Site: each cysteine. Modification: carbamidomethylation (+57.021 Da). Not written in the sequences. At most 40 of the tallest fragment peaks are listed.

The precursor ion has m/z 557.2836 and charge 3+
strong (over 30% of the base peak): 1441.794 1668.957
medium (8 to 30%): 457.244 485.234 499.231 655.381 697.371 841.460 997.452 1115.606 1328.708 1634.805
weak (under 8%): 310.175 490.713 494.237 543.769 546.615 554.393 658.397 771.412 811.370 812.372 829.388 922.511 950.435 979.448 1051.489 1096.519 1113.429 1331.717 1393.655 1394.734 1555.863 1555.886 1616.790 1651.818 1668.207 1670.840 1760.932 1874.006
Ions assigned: y2 +YK 310.18 | y3 +F 457.24 | y5 +VV 655.38 | y6 +W 841.46 | y10 2+ 697.37 | b6 829.39 | b6-H2O 811.37 | b7-H2O 997.45 | b7-H2O 2+ 499.23 | b8-H2O 1096.52
Assignment: EFSHK(hib)NWVVFYK
Reliability: 0.40
Alternatives: something unlisted (confidence 0.60)

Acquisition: The biological material was derived from Mus musculus. The sample: material: kidney. Protease: trypsin. Note that the instrument was timsTOF Pro. Processing: isotope clusters collapsed and converted to charge 1; other peaks left as measured.